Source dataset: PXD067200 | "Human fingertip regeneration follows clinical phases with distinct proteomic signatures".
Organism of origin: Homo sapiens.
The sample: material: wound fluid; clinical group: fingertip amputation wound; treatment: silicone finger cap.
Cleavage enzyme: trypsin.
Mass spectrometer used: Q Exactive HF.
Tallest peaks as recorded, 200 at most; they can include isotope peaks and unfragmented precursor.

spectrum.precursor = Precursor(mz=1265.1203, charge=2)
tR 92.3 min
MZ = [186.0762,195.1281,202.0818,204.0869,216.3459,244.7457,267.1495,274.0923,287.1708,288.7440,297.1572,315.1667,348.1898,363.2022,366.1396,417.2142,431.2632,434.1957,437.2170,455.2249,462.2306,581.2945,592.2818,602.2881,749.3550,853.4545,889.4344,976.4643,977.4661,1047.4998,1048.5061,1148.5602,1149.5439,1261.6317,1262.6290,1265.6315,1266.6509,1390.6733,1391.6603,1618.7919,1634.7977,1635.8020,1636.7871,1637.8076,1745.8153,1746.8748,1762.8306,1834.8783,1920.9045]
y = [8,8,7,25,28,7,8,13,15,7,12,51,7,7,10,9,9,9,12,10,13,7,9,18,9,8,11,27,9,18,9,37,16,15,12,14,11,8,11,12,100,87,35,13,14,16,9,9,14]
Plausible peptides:
#1 NSLFFSAQPFEITASTNNEGNLK - almost certain, 99%
Modifications: none
Formula: C112H169N29O38
Theoretical neutral mass: 2528.2183 Da
Mass error: +3.0 ppm
Backbone bonds with an ion: 13 of 22
Protein match: Apolipoprotein B-100 (APOB, P04114)
Position in protein: 3035-3057
Assigned peaks:
ion	m/z
y(15)	1634.80
y(15) isotope	1635.80
b(3)	315.17
y(11)	1148.56
y(9)	976.46
y(10)	1047.50
y(12)	1261.63
a(3)	287.17
y(18)	1920.90
y(16)-NH3	1745.82
b(4)	462.23
y(12) isotope	1262.63
b(3)-H2O	297.16
y(8)	889.43
y(4)	431.26
y(10) isotope	1048.51
b(5)-NH3	592.28
y(9) isotope	977.47
b(7)-H2O	749.36
y(16)	1762.83
y(13)	1390.67
internal-SLF	348.19
b(2)	202.08